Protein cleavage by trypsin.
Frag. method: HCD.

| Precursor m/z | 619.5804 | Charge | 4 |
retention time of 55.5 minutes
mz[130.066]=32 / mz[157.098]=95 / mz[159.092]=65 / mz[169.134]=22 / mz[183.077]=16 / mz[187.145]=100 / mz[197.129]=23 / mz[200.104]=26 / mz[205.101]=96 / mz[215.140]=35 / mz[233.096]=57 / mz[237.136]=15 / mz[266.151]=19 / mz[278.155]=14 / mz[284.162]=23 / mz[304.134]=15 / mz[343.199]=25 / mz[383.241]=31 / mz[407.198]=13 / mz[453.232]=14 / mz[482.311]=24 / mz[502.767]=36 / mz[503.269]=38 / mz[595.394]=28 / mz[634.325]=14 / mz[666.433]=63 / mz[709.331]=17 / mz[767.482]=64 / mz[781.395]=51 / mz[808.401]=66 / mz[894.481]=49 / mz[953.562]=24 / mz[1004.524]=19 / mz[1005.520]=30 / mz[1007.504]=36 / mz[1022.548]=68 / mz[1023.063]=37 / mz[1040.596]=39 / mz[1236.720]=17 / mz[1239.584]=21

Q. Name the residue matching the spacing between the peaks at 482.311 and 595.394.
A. The separation is 113.083, consistent with leucine or isoleucine (L/I) at residue mass 113.084.

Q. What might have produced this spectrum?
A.
1. TMAQPPVHDYVPVSWTALVHVK | near certain

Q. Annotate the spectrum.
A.
* 383.241 = y(3)
* 482.311 = y(4)
* 595.394 = y(5)
* 666.433 = y(6)
* 767.482 = y(7)
* 953.562 = y(8)
* 1040.596 = y(9)
* 1236.720 = y(11)
* 1022.548 = y(18)^2
* 233.096 = b(2)
* 304.134 = b(3)
* 1239.584 = b(11)
* 205.101 = a(2)
* 169.134 = internal PV-CO
* 197.129 = internal PV
* 200.104 = internal AQ
* 237.136 = internal VH
* 266.151 = internal PVS-H2O
* 284.162 = internal PVS
* 709.331 = internal PPVHDY
* 159.092 = immonium W

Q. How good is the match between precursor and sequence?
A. We calculate m/z 619.5768, so the error is +5.8 ppm.

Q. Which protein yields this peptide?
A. Rhophilin-1 (RHPN1, Q8TCX5), residues 326 to 347.

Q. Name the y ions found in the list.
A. y3, y4, y5, y6, y7, y8, y9, y11 and y18.